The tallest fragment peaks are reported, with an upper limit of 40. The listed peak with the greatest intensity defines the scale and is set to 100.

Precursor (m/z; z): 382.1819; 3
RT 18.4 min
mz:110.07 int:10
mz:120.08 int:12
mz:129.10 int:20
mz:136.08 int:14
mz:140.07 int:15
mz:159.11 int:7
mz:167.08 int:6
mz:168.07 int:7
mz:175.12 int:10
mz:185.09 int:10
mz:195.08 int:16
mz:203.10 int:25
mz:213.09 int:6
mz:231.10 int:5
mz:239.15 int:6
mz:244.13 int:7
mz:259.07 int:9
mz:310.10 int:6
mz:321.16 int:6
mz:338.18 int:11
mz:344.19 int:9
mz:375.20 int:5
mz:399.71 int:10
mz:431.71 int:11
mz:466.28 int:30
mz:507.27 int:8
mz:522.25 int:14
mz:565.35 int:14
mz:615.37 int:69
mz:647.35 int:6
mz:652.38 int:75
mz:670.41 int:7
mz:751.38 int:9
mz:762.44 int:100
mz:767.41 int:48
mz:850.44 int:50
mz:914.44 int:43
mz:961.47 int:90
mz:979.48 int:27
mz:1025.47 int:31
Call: TEM[Oxidation]DSVKRY, probability 0.99
Modified residues: oxidation on M3; Molecular formula: C47H77N13O18S; Error: +0.7 ppm; Matched intensity: 46%; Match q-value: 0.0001; Source protein: Epiplakin (EPPK1, P58107); Organism: Homo sapiens; Order not fixed by the main ion series: R8-Y9
Fragment matches: 338.18 -> y2, 466.28 -> y3, 565.35 -> y4, 652.38 -> y5, 767.41 -> y6, 914.44 -> y7, 522.25 -> y8^2, 231.10 -> b2, 375.20 -> y6-H2O^2, 850.44 -> y7-CH4SO, 979.48 -> y8-CH4SO, 1025.47 -> y8-H2O, 213.09 -> b2-H2O, 203.10 -> a2, 136.08 -> imm Y

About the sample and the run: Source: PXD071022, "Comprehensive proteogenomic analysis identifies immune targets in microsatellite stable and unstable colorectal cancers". Source organism: Homo sapiens. Recorded for this sample: material: primary tumor tissue (sigmoid colon); clinical group: colon adenocarcinoma; extract: HLA class I peptides (W6/32 immunoprecipitation). Protease treatment was omitted before the peptides were measured. Source instrument: Orbitrap Ascend.